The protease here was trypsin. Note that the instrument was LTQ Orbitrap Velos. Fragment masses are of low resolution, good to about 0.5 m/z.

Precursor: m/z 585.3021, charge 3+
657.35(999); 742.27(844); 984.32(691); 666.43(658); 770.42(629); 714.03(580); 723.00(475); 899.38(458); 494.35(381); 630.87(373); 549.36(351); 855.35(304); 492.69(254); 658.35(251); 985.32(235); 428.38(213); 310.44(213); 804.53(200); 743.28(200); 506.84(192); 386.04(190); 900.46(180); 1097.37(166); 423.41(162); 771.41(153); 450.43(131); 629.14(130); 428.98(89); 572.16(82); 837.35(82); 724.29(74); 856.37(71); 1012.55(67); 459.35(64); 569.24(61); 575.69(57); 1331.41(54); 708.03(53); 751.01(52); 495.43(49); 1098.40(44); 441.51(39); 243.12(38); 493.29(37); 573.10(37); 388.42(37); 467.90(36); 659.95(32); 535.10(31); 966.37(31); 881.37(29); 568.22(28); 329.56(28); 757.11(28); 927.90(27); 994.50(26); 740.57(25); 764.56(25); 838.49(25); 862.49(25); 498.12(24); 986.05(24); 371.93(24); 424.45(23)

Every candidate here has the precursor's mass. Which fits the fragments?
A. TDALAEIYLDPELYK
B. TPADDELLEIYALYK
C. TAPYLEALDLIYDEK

The answer is TPADDELLEIYALYK, option B. b and y ions with a match: 5 for A, 17 for B and 1 for C.

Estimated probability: 99%
Annotation:
y3	423.41
y4	494.35
y5	657.35
y6	770.42
y6 2+	386.04
y7	899.38
y7 2+	450.43
y8	1012.55
y8 2+	506.84
b6	629.14
b7	742.27
b7 2+	371.93
b8	855.35
b8 2+	428.38
b9	984.32
b9 2+	492.69
b10	1097.37
b10 2+	549.36
b11 2+	630.87
b12	1331.41
b12 2+	666.43
b13 2+	723.00
b14 2+	804.53
y8-H2O	994.50
b7-H2O	724.29
b8-H2O	837.35
b9-H2O	966.37
b13-H2O 2+	714.03
y3 isotope	424.45
y4 isotope	495.43
y5 isotope	658.35
b7 isotope	743.28
y6 isotope	771.41
b8-H2O isotope	838.49
b8 isotope	856.37
y7 isotope	900.46
b9 isotope	985.32
b10 isotope	1098.40